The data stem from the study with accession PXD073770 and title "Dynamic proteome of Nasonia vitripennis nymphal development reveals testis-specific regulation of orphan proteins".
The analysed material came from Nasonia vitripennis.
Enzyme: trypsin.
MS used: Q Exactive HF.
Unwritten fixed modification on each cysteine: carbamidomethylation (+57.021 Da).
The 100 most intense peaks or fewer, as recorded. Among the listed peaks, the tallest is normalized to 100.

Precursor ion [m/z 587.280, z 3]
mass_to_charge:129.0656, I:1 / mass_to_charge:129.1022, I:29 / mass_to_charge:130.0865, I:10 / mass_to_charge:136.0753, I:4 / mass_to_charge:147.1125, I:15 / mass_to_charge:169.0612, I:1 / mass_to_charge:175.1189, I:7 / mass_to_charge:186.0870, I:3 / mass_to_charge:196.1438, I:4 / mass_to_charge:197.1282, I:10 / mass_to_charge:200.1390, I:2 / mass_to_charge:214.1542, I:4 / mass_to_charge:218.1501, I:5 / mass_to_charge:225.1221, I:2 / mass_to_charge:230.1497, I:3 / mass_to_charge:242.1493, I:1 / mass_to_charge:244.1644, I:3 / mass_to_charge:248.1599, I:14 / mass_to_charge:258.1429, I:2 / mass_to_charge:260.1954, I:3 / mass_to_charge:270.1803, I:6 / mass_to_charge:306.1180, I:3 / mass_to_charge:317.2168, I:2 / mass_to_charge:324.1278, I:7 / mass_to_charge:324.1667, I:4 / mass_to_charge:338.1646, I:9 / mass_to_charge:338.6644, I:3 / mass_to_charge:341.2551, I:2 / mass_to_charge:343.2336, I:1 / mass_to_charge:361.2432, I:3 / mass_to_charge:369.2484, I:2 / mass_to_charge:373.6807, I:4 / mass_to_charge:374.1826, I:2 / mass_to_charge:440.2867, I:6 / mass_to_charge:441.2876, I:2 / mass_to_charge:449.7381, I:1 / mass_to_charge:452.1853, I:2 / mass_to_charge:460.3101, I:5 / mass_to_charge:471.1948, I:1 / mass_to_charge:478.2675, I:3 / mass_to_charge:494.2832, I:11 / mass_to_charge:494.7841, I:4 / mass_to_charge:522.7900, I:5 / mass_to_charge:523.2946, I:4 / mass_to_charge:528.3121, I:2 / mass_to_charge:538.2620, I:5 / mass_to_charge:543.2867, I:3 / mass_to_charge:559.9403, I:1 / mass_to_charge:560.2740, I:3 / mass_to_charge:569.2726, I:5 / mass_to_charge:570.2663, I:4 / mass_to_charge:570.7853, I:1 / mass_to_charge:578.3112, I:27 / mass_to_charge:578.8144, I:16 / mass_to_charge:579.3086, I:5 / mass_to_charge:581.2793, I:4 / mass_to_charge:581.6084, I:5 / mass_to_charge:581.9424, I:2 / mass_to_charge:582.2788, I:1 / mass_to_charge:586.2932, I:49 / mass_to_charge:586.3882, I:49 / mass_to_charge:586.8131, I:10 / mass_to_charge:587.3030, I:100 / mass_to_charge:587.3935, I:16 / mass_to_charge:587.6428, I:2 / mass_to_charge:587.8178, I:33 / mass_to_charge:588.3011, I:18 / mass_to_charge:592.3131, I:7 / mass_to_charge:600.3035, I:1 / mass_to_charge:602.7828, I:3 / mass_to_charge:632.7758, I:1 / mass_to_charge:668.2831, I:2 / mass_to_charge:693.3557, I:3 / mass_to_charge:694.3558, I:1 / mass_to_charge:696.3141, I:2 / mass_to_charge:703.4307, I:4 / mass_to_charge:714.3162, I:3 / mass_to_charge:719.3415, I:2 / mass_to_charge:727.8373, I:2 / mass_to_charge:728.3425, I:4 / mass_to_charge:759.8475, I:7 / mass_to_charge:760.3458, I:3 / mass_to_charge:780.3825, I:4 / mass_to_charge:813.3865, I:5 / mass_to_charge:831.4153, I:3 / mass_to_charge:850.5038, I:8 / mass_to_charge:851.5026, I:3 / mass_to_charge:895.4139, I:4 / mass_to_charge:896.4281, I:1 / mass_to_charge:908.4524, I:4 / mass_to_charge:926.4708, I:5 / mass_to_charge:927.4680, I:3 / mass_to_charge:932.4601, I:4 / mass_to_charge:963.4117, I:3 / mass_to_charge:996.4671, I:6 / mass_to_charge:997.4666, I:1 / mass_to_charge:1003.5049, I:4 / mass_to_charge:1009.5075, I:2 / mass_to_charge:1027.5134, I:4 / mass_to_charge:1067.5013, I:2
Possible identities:
  QLANEHATDSTNAM(ox)IK | near certain, 99%
Chemical formula: C71H118N22O28S
Calculated mass: 1758.8207 Da
Explained intensity: 24%
Protein match: Protein BCCIP homolog (116417824, A0A7M7G3T7)
Location: 141-156
Taxon: Nasonia vitripennis
Peak annotations: 129.1022 y1-H2O | 130.0865 y1-NH3 | 147.1125 y1 | 214.1542 a2 | 225.1221 b2-NH3 | 242.1493 b2 | 260.1954 y2 | 338.1646 b6-H2O^2 | 338.6644 b6-H2O^2+i | 343.2336 y3-CH4SO | 373.6807 b7-H2O^2 | 374.1826 b7-H2O^2+i | 452.1853 internal ANEH | 478.2675 y4 | 528.3121 y5-CH4SO | 538.2620 b5-H2O | 570.7853 y11-CH4SO^2 | 581.2793 precursor-H2O^3 | 581.6084 precursor-NH3^3 | 581.9424 precursor-NH3^3+i | 582.2788 precursor-NH3^3+2i | 592.3131 y5 | 602.7828 y11^2 | 632.7758 b12-H2O^2 | 693.3557 y6 | 694.3558 y6+i | 759.8475 y14^2 | 760.3458 y14^2+i | 780.3825 y7 | 831.4153 y8-CH4SO | 895.4139 y8 | 932.4601 y9-CH4SO | 963.4117 b9-NH3 | 996.4671 y9 | 997.4666 y9+i | 1003.5049 y10-CH4SO | 1067.5013 y10
Apparently also in the isolation window: EGHFKDVITK, charge 2, m/z 587.32; its peaks: 248.1599 y2 | 324.1278 b3 | 361.2432 y3 | 460.3101 y4 | 471.1948 b4 | 703.4307 y6 | 714.3162 b6 | 813.3865 b7 | 850.5038 y7 | 926.4708 b8 | 1027.5134 b9